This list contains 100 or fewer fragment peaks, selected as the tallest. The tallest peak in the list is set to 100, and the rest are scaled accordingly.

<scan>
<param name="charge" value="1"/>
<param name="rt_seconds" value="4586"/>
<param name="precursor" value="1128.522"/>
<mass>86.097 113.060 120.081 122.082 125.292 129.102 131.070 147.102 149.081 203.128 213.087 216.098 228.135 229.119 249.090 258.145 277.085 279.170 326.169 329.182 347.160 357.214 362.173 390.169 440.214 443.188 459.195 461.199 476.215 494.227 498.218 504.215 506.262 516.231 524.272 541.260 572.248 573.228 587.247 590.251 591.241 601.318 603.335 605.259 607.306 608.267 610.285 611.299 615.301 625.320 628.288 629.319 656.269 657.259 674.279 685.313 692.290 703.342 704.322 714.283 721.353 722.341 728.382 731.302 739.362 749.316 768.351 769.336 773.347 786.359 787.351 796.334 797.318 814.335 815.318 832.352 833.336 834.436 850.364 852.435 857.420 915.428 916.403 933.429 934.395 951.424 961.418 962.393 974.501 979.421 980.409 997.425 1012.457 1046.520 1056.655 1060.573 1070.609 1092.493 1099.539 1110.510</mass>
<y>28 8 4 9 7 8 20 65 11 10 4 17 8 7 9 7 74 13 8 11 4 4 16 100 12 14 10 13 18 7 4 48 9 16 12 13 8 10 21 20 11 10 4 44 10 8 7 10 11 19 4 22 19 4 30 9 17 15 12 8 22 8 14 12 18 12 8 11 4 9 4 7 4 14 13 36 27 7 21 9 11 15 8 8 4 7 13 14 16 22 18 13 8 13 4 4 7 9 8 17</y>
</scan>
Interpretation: M[+15.9949]EINTSGTFL
Confidence: almost certain
Modified residues: oxidation on M1; Chemical formula: C48H77N11O18S; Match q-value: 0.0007; Source protein: DNA replication complex GINS protein PSF2 (GINS2, Q9Y248); Position in protein: 151-160; Organism: Homo sapiens
Identified fragments:
390.169 b3
277.085 b2
504.215 b4
605.259 b5
832.352 b8-H2O
674.279 b6-H2O
86.097 imm. L/I
833.336 b8-NH3
979.421 b9-H2O
721.353 y7-H2O
850.364 b8
587.247 b5-H2O
625.320 y6
476.215 a4
980.409 b9-NH3
739.362 y7
1110.510 prec-H2O
692.290 b6
216.098 int(NT)
362.173 a3
997.425 b9
279.170 y2
541.260 b5-CH4SO
731.302 b7-H2O
440.214 b4-CH4SO
749.316 b7
524.272 y5
329.182 int(INT)
607.306 y6-H2O
249.090 a2
786.359 b8-CH4SO
685.313 b7-CH4SO
506.262 y5-H2O
852.435 y8
722.341 y7-NH3
933.429 b9-CH4SO
228.135 int(IN)
326.169 b3-CH4SO
834.436 y8-H2O
213.087 b2-CH4SO
120.081 imm. F

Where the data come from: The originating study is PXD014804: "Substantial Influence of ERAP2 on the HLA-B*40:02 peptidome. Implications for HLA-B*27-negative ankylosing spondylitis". Sample species: Homo sapiens. Sample details: strain: HMy2.C1R transfected with HLA-B*40:02; material: B lymphoblastoid cells; extract: HLA class I-bound peptides (W6/32 immunoaffinity, acid elution). Protease: none. Precursors were fragmented using HCD; instrument: Q Exactive.